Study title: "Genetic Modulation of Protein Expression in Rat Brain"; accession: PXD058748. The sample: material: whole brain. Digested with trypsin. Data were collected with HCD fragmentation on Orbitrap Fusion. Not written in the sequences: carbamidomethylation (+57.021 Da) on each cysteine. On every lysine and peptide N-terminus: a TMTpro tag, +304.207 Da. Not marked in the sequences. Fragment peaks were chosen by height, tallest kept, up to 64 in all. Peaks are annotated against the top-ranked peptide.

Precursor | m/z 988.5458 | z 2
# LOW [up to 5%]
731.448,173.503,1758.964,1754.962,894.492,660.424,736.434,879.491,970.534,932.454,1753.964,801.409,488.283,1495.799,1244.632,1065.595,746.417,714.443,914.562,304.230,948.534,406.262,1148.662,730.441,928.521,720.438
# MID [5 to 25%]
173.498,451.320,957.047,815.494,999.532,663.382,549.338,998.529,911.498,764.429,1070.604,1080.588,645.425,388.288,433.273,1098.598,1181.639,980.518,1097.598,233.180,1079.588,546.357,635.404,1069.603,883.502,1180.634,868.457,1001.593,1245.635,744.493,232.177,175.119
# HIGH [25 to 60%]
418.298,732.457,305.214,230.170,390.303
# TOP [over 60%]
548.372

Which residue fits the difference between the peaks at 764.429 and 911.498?
The match is phenylalanine (F): gap 147.069, residue mass 147.068.

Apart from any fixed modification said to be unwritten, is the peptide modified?
Yes, oxidation on M8.

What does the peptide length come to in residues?
It has 12 residues.

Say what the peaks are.
451.320 is y(1); 548.372 is y(2); 635.404 is y(3); 732.457 is y(4); 879.491 is y(5); 1065.595 is y(7); 418.298 is b(1); 549.338 is b(2); 663.382 is b(3); 764.429 is b(4); 911.498 is b(5); 998.529 is b(6); 1097.598 is b(7); 1244.632 is b(8); 714.443 is y(4)-18; 815.494 is y(5)-64; 914.562 is y(6)-64; 1001.593 is y(7)-64; 1148.662 is y(8)-64; 746.417 is b(4)-18; 980.518 is b(6)-18; 1079.588 is b(7)-18; 1180.634 is b(8)-64; 390.303 is a(1); 736.434 is a(4); 883.502 is a(5); 970.534 is a(6); 1069.603 is a(7); 305.214 is whole tag; 999.532 is b(6) isotope; 1098.598 is b(7) isotope

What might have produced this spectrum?
IMNTFSVM[Oxidation]PSPK (near certain)

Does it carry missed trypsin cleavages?
None.

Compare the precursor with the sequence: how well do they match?
The calculated m/z equals 988.5457; accordingly, the error equals +0.1 ppm.

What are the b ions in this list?
b1, b2, b3, b4, b5, b6, b7 and b8.